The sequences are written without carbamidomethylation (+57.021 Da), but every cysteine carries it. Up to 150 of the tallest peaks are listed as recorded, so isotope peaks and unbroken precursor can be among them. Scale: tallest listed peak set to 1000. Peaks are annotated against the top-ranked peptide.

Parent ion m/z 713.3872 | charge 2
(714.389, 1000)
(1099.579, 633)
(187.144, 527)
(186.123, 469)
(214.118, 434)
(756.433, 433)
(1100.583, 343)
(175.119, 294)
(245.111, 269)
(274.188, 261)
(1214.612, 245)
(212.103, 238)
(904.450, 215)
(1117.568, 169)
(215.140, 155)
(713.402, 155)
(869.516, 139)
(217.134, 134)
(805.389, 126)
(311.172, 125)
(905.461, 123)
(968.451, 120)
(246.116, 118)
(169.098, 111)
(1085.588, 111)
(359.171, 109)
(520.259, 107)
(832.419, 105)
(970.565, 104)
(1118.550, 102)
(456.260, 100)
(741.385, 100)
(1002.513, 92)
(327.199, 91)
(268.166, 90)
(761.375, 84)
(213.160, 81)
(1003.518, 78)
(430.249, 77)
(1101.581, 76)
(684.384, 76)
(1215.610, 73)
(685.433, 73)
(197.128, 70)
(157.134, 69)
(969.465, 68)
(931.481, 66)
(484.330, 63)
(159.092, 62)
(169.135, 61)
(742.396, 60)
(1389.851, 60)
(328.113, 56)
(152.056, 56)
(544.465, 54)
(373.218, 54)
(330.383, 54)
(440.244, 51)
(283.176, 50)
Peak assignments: {"175.119": "y1", "274.188": "y2", "761.375": "y7", "832.419": "y8", "931.481": "y9", "1002.513": "y10", "1099.579": "y11", "214.118": "b2", "327.199": "b3", "186.123": "a2", "268.166": "int PAV", "1003.518": "y10 isotope", "1100.583": "y11 isotope", "1101.581": "y11 2nd isotope"}
Candidate peptides:
1) NVIPAVATAQ[Deamidated]ADVR, probability 90%
Modifications: deamidation on Q10; Formula: C61H104N18O21; Calculated mass: 1424.7623 Da; Precursor error: -1.7 ppm; From protein: Carboxypeptidase G2 (CPDG2) (Rmet_0024, Q1LSG6); Residues: 293-306; Organism: Cupriavidus metallidurans; Precursor neutral mass: 1424.760 Da; Residues the ladder does not order: N1-V2, T8-D12

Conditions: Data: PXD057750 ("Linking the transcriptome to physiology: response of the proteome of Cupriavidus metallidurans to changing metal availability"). Species: Cupriavidus metallidurans CH34. Sample conditions: medium: Tris-buffered mineral salt medium with sodium gluconate. The digest was prepared with trypsin. Spectra were acquired by HCD fragmentation; the instrument was Orbitrap Exploris 480.